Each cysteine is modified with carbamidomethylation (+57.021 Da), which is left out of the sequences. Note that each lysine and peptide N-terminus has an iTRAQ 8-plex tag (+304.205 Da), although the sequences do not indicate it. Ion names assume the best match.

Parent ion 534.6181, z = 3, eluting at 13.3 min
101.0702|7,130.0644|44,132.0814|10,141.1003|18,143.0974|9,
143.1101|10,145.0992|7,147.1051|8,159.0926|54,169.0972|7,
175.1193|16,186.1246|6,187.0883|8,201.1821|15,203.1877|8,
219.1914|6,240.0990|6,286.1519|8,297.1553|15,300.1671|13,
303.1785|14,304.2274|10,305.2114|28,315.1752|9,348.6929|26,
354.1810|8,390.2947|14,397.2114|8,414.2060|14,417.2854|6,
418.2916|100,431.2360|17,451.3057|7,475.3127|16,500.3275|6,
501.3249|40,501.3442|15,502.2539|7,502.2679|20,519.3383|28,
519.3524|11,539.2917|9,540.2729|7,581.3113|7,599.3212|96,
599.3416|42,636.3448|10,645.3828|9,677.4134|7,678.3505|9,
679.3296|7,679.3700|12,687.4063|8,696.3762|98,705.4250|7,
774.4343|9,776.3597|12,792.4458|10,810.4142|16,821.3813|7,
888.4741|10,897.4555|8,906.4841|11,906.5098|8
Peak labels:
* 175.12 = y1 +R
* 303.18 = y3 +GA
* 431.24 = y4 +Q
* 502.27 = y5 +A
* 599.32 = y6 +P
* 300.17 = y6²⁺
* 696.38 = y7 +P
* 348.69 = y7²⁺
* 810.41 = y8 +N
* 897.46 = y9 +S
* 418.29 = b1 +I
* 519.34 = b2 +T
* 705.43 = b3 +W
* 792.45 = b4 +S
* 906.51 = b5 +N
* 286.15 = y3-NH3
* 414.21 = y4-NH3
* 501.32 = b2-H2O
* 687.41 = b3-H2O
* 774.43 = b4-H2O
* 888.47 = b5-H2O
* 390.29 = a1
* 169.10 = internal-PA
* 297.16 = internal-PAQ
* 101.07 = Imm-Q
* 159.09 = Imm-W
* 305.21 = cleaved tag
Possible peptides:
#1 ITWSNPPAQGAR 0.99
Modified residues: only the fixed ones
Formula: C64[13C]7H112N21[15N]O20
Mass error: -18.9 ppm
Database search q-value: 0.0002
Measured neutral mass: 1600.832 Da
Stretches of unproven order: G10-A11

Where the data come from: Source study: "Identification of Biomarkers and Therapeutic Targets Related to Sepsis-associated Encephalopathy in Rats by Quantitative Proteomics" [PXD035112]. Origin (species): Rattus norvegicus. Digestion of the proteins employed trypsin. The mass spectrometer used for acquisition was TripleTOF 5600.